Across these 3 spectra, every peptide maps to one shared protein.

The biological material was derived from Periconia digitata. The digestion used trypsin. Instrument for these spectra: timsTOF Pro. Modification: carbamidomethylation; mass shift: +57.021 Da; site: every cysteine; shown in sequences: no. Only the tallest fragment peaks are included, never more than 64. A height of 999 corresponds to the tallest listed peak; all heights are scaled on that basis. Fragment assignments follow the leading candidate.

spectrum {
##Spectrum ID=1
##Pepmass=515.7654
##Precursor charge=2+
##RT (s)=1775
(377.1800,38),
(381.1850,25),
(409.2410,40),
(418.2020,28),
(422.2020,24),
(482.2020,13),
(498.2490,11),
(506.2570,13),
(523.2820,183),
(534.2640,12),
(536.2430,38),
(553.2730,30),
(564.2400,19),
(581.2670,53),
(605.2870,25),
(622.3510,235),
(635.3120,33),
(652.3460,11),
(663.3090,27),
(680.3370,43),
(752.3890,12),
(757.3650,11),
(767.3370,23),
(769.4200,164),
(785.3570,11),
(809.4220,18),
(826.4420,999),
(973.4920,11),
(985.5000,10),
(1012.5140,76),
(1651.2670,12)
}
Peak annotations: 409.2410 is y3+ +YVK, 523.2820 is y4+ +N, 622.3510 is y5+ +V, 769.4200 is y6+ +F, 826.4420 is y7+ +G, 785.3570 is b7+, 506.2570 is y4-NH3+, 752.3890 is y6-NH3+, 809.4220 is y7-NH3+, 757.3650 is a7+, 377.1800 is internal-VNY
Hits:
1) GFGFVNYVK [0.99]

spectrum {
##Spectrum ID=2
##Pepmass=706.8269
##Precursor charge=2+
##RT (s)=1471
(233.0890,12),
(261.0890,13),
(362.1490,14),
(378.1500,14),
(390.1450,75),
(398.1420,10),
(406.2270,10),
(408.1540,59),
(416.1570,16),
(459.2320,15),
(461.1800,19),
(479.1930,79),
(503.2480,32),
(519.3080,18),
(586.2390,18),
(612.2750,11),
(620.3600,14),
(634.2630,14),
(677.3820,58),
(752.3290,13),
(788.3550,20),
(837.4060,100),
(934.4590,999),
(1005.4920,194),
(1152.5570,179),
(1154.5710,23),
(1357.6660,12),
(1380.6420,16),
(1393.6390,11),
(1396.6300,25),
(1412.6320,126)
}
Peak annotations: 406.2270 is y4+, 519.3080 is y5+ +I, 620.3600 is y6+ +T, 677.3820 is y7+ +G, 837.4060 is y8+ +C, 934.4590 is y9+ +P, 1005.4920 is y10+ +A, 503.2480 is y10++, 1152.5570 is y11+ +F, 261.0890 is b2+ +EM, 408.1540 is b3+ +F, 479.1930 is b4+ +A, 390.1450 is b3-H2O+, 461.1800 is b4-H2O+, 233.0890 is a2+, 416.1570 is internal-PCGT
Hits:
1) EMFAPCGTITSAK [0.99]

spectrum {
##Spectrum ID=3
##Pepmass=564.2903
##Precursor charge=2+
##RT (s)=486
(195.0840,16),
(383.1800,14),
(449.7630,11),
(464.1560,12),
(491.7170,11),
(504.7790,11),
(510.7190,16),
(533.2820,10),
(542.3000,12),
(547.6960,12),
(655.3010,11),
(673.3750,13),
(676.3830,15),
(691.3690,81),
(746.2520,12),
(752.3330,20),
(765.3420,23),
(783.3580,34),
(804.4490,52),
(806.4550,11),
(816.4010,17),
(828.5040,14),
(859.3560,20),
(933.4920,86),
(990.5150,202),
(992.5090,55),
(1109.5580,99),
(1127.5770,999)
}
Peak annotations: 691.3690 is y7+, 804.4490 is y8+ +I, 933.4920 is y9+ +E, 990.5150 is y10+ +G, 195.0840 is b2+ +HG, 783.3580 is b8+, 765.3420 is b8-H2O+, 383.1800 is b8-H2O++, 1127.5770 is parent+
Hits:
1) HGEITSASVAR [0.99]

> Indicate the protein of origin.
Polyadenylate-binding protein (PDIGIT_LOCUS3702, A0A9W4U8A2).

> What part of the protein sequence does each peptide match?
HGEITSASVAR (254-264), GFGFVNYVK (272-280), EMFAPCGTITSAK (352-364).

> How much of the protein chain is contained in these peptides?
The protein has 749 residues and they cover 33 of them (4%).